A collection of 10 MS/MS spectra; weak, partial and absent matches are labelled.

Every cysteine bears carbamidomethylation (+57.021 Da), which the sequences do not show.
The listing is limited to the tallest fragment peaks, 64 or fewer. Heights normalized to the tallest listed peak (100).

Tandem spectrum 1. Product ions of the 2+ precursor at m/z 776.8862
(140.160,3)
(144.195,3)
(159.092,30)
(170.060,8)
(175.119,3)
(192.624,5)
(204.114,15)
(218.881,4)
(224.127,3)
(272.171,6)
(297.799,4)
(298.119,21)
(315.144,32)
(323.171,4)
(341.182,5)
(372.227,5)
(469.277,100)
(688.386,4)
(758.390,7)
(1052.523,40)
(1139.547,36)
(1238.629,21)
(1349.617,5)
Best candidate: WQVSPEDLEPPQK
ID confidence: 0.90
Monoisotopic mass: 1551.7569 Da; Share of listed intensity explained: 79%; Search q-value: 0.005
Fragment assignments:
(140.160,3) <?>
(144.195,3) <?>
(159.092,30) <W immonium>
(170.060,8) <?>
(175.119,3) <?>
(192.624,5) <?>
(204.114,15) <?>
(218.881,4) <?>
(224.127,3) <?>
(272.171,6) <?>
(297.799,4) <?>
(298.119,21) <b(2)-NH3>
(315.144,32) <b(2)>
(323.171,4) <int(PPQ)>
(341.182,5) <?>
(372.227,5) <y(3)>
(469.277,100) <y(4)>
(688.386,4) <?>
(758.390,7) <?>
(1052.523,40) <y(9)>
(1139.547,36) <y(10)>
(1238.629,21) <y(11)>
(1349.617,5) <?>

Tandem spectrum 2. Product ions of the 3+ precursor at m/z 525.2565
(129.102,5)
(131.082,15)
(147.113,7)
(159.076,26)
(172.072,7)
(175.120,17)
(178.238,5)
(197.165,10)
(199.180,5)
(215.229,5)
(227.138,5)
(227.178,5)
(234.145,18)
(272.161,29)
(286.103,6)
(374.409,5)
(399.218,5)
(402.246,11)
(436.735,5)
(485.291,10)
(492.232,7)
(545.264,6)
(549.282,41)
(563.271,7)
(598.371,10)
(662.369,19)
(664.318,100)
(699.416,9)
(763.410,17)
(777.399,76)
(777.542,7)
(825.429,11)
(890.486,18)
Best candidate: no confident match

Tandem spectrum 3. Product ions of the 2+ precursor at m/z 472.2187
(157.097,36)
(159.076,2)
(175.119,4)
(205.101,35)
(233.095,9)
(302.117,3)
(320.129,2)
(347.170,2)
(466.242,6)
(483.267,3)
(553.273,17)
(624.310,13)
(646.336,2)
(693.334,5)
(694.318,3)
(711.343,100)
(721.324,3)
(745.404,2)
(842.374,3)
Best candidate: TMSASGSFR
ID confidence: 0.99
Monoisotopic mass: 942.4229 Da; Share of listed intensity explained: 80%; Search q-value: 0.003
Fragment assignments:
(157.097,36) <?>
(159.076,2) <int(SA)>
(175.119,4) <y(1)>
(205.101,35) <a(2)>
(233.095,9) <b(2)>
(302.117,3) <b(3)-H2O>
(320.129,2) <b(3)>
(347.170,2) <y(7)-H2O²⁺>
(466.242,6) <y(4)>
(483.267,3) <?>
(553.273,17) <y(5)>
(624.310,13) <y(6)>
(646.336,2) <?>
(693.334,5) <y(7)-H2O>
(694.318,3) <y(7)-NH3>
(711.343,100) <y(7)>
(721.324,3) <?>
(745.404,2) <?>
(842.374,3) <?>

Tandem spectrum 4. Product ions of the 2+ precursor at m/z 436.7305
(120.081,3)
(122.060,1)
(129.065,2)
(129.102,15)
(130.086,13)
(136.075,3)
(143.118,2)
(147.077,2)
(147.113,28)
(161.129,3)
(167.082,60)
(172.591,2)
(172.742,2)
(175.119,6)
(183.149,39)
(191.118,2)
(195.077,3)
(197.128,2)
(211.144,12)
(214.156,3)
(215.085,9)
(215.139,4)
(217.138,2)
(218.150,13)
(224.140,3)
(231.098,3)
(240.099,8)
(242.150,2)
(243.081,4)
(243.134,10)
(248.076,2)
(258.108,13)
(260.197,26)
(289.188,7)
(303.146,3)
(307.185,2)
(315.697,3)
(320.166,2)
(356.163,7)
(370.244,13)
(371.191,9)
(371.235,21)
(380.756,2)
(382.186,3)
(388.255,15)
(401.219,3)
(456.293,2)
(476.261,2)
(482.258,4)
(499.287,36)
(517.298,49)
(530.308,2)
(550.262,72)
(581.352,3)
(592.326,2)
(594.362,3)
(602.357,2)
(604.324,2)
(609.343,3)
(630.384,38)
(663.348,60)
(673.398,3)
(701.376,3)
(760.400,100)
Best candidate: (-17.03)-QMLEQIK
ID confidence: 0.20
Could also be: (-17.03)-QMLQEIK (0.10); anything else (0.70)
The order of two neighbouring residues is in doubt.
Fragment assignments, assuming the first:
(120.081,3) <?>
(122.060,1) <?>
(129.065,2) <?>
(129.102,15) <y(1)-H2O>
(130.086,13) <y(1)-NH3>
(136.075,3) <?>
(143.118,2) <?>
(147.077,2) <?>
(147.113,28) <y(1)>
(161.129,3) <?>
(167.082,60) <?>
(172.591,2) <?>
(172.742,2) <?>
(175.119,6) <?>
(183.149,39) <?>
(191.118,2) <?>
(195.077,3) <?>
(197.128,2) <?>
(211.144,12) <?>
(214.156,3) <?>
(215.085,9) <a(2)>
(215.139,4) <?>
(217.138,2) <?>
(218.150,13) <?>
(224.140,3) <?>
(231.098,3) <?>
(240.099,8) <?>
(242.150,2) <?>
(243.081,4) <b(2)>
(243.134,10) <?>
(248.076,2) <?>
(258.108,13) <?>
(260.197,26) <y(2)>
(289.188,7) <?>
(303.146,3) <?>
(307.185,2) <y(5)-NH3²⁺>
(315.697,3) <y(5)²⁺>
(320.166,2) <?>
(356.163,7) <b(3)>
(370.244,13) <y(3)-H2O>
(371.191,9) <int(LEQ)>
(371.235,21) <y(3)-NH3>
(380.756,2) <?>
(382.186,3) <?>
(388.255,15) <y(3)>
(401.219,3) <?>
(456.293,2) <?>
(476.261,2) <?>
(482.258,4) <?>
(499.287,36) <y(4)-H2O>
(517.298,49) <y(4)>
(530.308,2) <?>
(550.262,72) <?>
(581.352,3) <?>
(592.326,2) <?>
(594.362,3) <?>
(602.357,2) <?>
(604.324,2) <?>
(609.343,3) <?>
(630.384,38) <y(5)>
(663.348,60) <?>
(673.398,3) <?>
(701.376,3) <?>
(760.400,100) <?>

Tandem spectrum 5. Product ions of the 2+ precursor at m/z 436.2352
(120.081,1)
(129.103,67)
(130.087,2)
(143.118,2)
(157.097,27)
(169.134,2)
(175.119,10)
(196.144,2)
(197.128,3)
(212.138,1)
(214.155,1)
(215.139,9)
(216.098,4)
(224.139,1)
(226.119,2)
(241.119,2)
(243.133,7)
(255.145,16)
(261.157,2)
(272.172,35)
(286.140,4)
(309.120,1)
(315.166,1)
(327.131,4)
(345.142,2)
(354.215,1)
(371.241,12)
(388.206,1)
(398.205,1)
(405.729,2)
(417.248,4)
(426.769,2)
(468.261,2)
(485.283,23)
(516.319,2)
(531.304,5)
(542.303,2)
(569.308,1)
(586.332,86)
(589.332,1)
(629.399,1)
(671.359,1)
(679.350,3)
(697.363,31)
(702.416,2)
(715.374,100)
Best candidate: unassigned

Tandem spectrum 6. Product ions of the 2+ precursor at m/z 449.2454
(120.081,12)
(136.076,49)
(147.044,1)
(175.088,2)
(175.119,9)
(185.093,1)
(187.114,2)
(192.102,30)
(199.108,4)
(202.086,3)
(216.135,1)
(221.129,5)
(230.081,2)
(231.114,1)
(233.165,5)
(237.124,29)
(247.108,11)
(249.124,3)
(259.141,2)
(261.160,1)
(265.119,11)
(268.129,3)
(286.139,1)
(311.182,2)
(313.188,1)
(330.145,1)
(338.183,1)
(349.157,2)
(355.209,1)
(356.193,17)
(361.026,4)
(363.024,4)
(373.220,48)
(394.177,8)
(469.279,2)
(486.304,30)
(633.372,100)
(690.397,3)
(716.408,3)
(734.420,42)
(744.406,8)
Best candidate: YTFLPTR
ID confidence: 0.95
Monoisotopic mass: 896.4756 Da; Share of listed intensity explained: 84%; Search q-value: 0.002
Fragment assignments:
(120.081,12) <F immonium>
(136.076,49) <Y immonium>
(147.044,1) <?>
(175.088,2) <?>
(175.119,9) <y(1)>
(185.093,1) <?>
(187.114,2) <?>
(192.102,30) <?>
(199.108,4) <int(PT)>
(202.086,3) <?>
(216.135,1) <?>
(221.129,5) <int(TF-CO)>
(230.081,2) <?>
(231.114,1) <int(TF-H2O)>
(233.165,5) <int(FL-CO)>
(237.124,29) <a(2)>
(247.108,11) <b(2)-H2O>
(249.124,3) <int(TF)>
(259.141,2) <y(2)-NH3>
(261.160,1) <int(FL)>
(265.119,11) <b(2)>
(268.129,3) <?>
(286.139,1) <?>
(311.182,2) <?>
(313.188,1) <?>
(330.145,1) <?>
(338.183,1) <?>
(349.157,2) <?>
(355.209,1) <y(3)-H2O>
(356.193,17) <y(3)-NH3>
(361.026,4) <?>
(363.024,4) <?>
(373.220,48) <y(3)>
(394.177,8) <b(3)-H2O>
(469.279,2) <y(4)-NH3>
(486.304,30) <y(4)>
(633.372,100) <y(5)>
(690.397,3) <?>
(716.408,3) <y(6)-H2O>
(734.420,42) <y(6)>
(744.406,8) <?>

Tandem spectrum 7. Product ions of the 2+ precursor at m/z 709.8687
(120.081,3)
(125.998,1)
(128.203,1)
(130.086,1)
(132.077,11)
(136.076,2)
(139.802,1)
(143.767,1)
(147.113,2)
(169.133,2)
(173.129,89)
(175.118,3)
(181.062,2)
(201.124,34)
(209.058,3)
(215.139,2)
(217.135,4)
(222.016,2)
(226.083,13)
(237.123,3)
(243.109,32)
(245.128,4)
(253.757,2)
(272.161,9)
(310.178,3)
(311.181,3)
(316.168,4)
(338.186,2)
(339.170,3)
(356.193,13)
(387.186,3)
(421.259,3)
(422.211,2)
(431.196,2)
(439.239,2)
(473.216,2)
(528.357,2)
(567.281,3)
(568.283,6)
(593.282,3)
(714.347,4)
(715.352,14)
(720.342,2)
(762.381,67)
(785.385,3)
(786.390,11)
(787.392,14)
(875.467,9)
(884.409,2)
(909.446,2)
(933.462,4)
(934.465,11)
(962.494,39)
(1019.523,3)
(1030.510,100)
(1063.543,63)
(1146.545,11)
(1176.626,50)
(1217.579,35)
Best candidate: NQLTSLPEDVFR
ID confidence: 0.98
Monoisotopic mass: 1417.7201 Da; Share of listed intensity explained: 59%; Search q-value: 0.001
Fragment assignments:
(120.081,3) <F immonium>
(125.998,1) <?>
(128.203,1) <?>
(130.086,1) <?>
(132.077,11) <?>
(136.076,2) <?>
(139.802,1) <?>
(143.767,1) <?>
(147.113,2) <?>
(169.133,2) <?>
(173.129,89) <int(SL-CO)>
(175.118,3) <y(1)>
(181.062,2) <?>
(201.124,34) <int(SL)>
(209.058,3) <?>
(215.139,2) <int(LT)>
(217.135,4) <?>
(222.016,2) <?>
(226.083,13) <b(2)-NH3>
(237.123,3) <?>
(243.109,32) <b(2)>
(245.128,4) <?>
(253.757,2) <?>
(272.161,9) <?>
(310.178,3) <?>
(311.181,3) <?>
(316.168,4) <?>
(338.186,2) <b(3)-H2O>
(339.170,3) <b(3)-NH3>
(356.193,13) <b(3)>
(387.186,3) <?>
(421.259,3) <y(3)>
(422.211,2) <?>
(431.196,2) <?>
(439.239,2) <?>
(473.216,2) <?>
(528.357,2) <?>
(567.281,3) <?>
(568.283,6) <?>
(593.282,3) <?>
(714.347,4) <?>
(715.352,14) <?>
(720.342,2) <?>
(762.381,67) <y(6)>
(785.385,3) <?>
(786.390,11) <?>
(787.392,14) <?>
(875.467,9) <y(7)>
(884.409,2) <?>
(909.446,2) <?>
(933.462,4) <?>
(934.465,11) <?>
(962.494,39) <y(8)>
(1019.523,3) <?>
(1030.510,100) <?>
(1063.543,63) <y(9)>
(1146.545,11) <?>
(1176.626,50) <y(10)>
(1217.579,35) <?>

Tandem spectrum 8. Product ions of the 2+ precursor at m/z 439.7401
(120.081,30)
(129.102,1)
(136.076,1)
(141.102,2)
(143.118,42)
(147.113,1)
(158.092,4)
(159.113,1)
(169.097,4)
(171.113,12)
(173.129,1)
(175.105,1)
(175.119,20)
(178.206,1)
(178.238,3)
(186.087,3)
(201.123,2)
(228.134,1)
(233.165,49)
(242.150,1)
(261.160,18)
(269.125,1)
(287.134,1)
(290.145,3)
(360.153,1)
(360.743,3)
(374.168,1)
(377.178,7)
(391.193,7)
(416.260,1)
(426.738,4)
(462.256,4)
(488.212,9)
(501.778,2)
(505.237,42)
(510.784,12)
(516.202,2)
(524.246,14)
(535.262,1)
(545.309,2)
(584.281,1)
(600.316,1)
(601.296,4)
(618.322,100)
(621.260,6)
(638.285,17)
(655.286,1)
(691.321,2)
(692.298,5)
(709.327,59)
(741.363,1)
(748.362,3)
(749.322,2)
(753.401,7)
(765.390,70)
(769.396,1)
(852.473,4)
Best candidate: IFINSER
ID confidence: 0.90
Monoisotopic mass: 877.4658 Da; Share of listed intensity explained: 60%
Fragment assignments:
(120.081,30) <F immonium>
(129.102,1) <?>
(136.076,1) <?>
(141.102,2) <?>
(143.118,42) <?>
(147.113,1) <?>
(158.092,4) <y(1)-NH3>
(159.113,1) <?>
(169.097,4) <?>
(171.113,12) <?>
(173.129,1) <?>
(175.105,1) <?>
(175.119,20) <y(1)>
(178.206,1) <?>
(178.238,3) <?>
(186.087,3) <?>
(201.123,2) <?>
(228.134,1) <int(IN)>
(233.165,49) <a(2)>
(242.150,1) <?>
(261.160,18) <b(2)>
(269.125,1) <?>
(287.134,1) <y(2)-NH3>
(290.145,3) <?>
(360.153,1) <?>
(360.743,3) <?>
(374.168,1) <y(3)-NH3>
(377.178,7) <?>
(391.193,7) <y(3)>
(416.260,1) <?>
(426.738,4) <?>
(462.256,4) <?>
(488.212,9) <y(4)-NH3>
(501.778,2) <?>
(505.237,42) <y(4)>
(510.784,12) <?>
(516.202,2) <?>
(524.246,14) <?>
(535.262,1) <?>
(545.309,2) <?>
(584.281,1) <?>
(600.316,1) <y(5)-H2O>
(601.296,4) <y(5)-NH3>
(618.322,100) <y(5)>
(621.260,6) <?>
(638.285,17) <?>
(655.286,1) <?>
(691.321,2) <?>
(692.298,5) <?>
(709.327,59) <?>
(741.363,1) <?>
(748.362,3) <y(6)-NH3>
(749.322,2) <?>
(753.401,7) <?>
(765.390,70) <y(6)>
(769.396,1) <?>
(852.473,4) <?>

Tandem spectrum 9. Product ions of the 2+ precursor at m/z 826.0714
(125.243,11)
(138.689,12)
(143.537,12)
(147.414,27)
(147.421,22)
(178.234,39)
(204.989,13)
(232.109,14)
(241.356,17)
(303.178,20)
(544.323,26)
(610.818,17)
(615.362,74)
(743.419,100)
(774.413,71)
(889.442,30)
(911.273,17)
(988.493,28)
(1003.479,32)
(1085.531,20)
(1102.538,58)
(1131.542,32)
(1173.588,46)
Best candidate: no confident match

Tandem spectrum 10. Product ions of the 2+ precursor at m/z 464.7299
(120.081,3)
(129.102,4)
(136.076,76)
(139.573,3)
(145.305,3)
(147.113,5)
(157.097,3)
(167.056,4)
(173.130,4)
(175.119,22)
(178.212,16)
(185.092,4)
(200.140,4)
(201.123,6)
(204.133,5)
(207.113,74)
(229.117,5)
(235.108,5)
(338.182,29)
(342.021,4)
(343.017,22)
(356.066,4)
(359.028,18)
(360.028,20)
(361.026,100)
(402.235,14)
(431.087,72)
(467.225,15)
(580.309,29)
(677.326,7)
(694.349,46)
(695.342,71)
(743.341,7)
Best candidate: AYNLEYR
ID confidence: 0.90
Monoisotopic mass: 927.4450 Da; Share of listed intensity explained: 43%; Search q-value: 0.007
Fragment assignments:
(120.081,3) <?>
(129.102,4) <?>
(136.076,76) <Y immonium>
(139.573,3) <?>
(145.305,3) <?>
(147.113,5) <?>
(157.097,3) <?>
(167.056,4) <?>
(173.130,4) <?>
(175.119,22) <y(1)>
(178.212,16) <?>
(185.092,4) <?>
(200.140,4) <?>
(201.123,6) <?>
(204.133,5) <?>
(207.113,74) <a(2)>
(229.117,5) <?>
(235.108,5) <b(2)>
(338.182,29) <y(2)>
(342.021,4) <?>
(343.017,22) <?>
(356.066,4) <?>
(359.028,18) <?>
(360.028,20) <?>
(361.026,100) <?>
(402.235,14) <?>
(431.087,72) <?>
(467.225,15) <y(3)>
(580.309,29) <y(4)>
(677.326,7) <y(5)-NH3>
(694.349,46) <y(5)>
(695.342,71) <?>
(743.341,7) <?>

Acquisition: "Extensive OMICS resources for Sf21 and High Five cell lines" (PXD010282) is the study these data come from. Species listed for the study: Spodoptera frugiperda and Trichoplusia ni. Protease used: trypsin. These are deconvoluted peaks, so an ion of higher charge, the precursor included, can appear at its 1+ m/z.